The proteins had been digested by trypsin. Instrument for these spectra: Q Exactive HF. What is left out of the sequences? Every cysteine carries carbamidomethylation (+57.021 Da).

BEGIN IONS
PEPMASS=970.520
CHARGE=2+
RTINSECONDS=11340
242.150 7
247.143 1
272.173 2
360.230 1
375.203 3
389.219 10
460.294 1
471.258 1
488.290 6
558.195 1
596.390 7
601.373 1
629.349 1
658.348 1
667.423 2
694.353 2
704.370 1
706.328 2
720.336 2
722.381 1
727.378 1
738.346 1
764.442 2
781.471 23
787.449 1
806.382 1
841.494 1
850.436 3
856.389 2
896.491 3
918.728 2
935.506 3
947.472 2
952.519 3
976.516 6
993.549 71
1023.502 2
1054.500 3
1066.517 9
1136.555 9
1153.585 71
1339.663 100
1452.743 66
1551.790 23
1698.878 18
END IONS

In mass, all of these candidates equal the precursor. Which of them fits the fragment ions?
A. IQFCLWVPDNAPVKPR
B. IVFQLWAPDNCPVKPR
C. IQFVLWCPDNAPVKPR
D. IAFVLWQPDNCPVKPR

IQFVLWCPDNAPVKPR (C).

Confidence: confident, 99%
Fragment annotation:
b2 242.150
internal-FV 247.143
y2 272.173
internal-FVL 360.230
internal-QFV 375.203
b3 389.219
a4 460.294
b4-NH3 471.258
b4 488.290
y5 596.390
b5 601.373
y6 667.423
y7-NH3 764.442
y7 781.471
b6 787.449
y8 896.491
b7 947.472
y9-NH3 976.516
y9 993.549
y10-NH3 1136.555
y10 1153.585
y11 1339.663
y12 1452.743
y13 1551.790
y14 1698.878